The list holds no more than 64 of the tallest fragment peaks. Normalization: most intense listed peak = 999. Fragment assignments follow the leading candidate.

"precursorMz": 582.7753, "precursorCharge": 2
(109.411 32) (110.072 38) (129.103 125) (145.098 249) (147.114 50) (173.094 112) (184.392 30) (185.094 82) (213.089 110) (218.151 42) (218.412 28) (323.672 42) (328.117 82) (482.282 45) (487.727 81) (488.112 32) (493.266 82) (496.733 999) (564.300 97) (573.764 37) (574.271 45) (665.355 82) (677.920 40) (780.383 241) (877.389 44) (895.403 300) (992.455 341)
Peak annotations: 147.114 y1, 218.151 y2, 493.266 y5, 564.300 y6, 665.355 y7, 780.383 y8, 895.403 y9, 992.455 y10, 496.733 y10++, 173.094 b2, 129.103 y1-H2O, 877.389 y9-H2O, 487.727 y10-H2O++, 145.098 a2, 573.764 precursor-H2O++, 574.271 precursor-NH3++, 185.094 int. PD-CO, 213.089 int. PD, 328.117 int. PDD
Assignment: TAPDDTATSSAK (confidence 0.99)
Mods: none
Theoretical neutral mass: 1163.5306 Da
Cleavages seen: 8 of 11
Source protein: Iron-regulated protein (C3Y92_07675, A0A4P6HIW5)
Order not shown by the fragments: T1-A2, T8-S10

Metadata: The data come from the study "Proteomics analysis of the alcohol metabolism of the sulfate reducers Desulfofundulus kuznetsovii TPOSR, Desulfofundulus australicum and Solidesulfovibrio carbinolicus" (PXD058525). Sample conditions: material: cells; genotype: wild type; treatment: electron donor: methanol; dose: 20 mM; medium: sulfate basal medium with cobalt and vitamin B12; time: mid-exponential phase. Proteins were subjected to digestion with trypsin. Tandem mass spectra were obtained on Orbitrap Exploris 480 by means of HCD fragmentation.